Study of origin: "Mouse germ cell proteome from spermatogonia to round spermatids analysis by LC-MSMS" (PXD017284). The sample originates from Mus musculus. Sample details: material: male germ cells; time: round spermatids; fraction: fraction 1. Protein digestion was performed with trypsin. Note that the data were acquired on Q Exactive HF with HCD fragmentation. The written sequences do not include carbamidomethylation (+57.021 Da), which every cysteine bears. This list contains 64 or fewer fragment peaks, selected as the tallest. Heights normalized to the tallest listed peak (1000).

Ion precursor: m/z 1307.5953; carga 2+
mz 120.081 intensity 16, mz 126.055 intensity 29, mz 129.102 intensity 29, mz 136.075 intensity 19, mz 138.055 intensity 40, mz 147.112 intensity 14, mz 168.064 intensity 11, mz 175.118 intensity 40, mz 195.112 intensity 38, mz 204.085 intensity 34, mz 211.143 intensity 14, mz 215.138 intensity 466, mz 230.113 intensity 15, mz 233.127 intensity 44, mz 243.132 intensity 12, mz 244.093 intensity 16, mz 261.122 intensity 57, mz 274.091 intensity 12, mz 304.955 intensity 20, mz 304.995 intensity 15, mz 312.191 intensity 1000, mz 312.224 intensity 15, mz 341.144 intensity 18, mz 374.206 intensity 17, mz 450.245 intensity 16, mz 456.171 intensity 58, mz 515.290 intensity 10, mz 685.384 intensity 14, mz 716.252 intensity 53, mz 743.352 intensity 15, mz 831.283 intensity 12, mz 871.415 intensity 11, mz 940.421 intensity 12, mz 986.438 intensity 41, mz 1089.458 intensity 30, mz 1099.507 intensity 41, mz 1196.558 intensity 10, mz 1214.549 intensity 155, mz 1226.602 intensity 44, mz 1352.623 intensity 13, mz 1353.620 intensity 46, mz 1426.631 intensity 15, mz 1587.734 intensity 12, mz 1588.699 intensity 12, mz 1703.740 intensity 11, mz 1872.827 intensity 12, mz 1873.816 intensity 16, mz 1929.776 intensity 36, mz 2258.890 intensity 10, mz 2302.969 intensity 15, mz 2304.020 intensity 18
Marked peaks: 136.08 = immonium Y, 195.11 = internal PP, 211.14 = internal LP, 215.14 = y2, 233.13 = internal PY-CO, 244.09 = internal QD, 261.12 = internal PY, 312.19 = y3, 341.14 = internal PDQ, 374.21 = internal PYL, 456.17 = internal DPDQ, 685.38 = y6, 716.25 = internal PDQDME, 743.35 = b6, 871.42 = b7, 986.44 = b8, 1099.51 = b9, 1196.56 = b10-H2O, 1214.55 = b10, 1426.63 = b12, 1929.78 = b16, 2302.97 = b19
ID: LKEEQDQDLDPDQDMEPYLPPV
Match confidence: high, 90%
Molecular formula: C113H172N26O43S; Precursor mass error: -1.2 ppm; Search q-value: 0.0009; Protein's organism: Mus musculus; Neutral mass: 2613.176 Da; Order taken from the database: L1-D6, P11-D12, Q13-E16, P17-L19, P21-V22